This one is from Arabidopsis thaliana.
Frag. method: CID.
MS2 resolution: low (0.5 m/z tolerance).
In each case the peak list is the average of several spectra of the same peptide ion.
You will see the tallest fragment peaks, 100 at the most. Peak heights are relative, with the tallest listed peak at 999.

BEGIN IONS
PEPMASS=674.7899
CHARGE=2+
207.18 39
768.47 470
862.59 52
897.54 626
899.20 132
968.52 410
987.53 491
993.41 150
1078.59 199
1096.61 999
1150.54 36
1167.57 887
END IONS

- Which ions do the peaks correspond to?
  m/z 987.53: y9
m/z 768.47: b7
m/z 897.54: b8
m/z 968.52: b9
m/z 1096.61: b10
m/z 1167.57: b11
m/z 1078.59: b10-H2O
m/z 1150.54: b11-NH3

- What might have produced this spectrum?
  DVFM(+15.99)SATEAQAY [0.99]

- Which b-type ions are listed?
  b7, b8, b9, b10 and b11.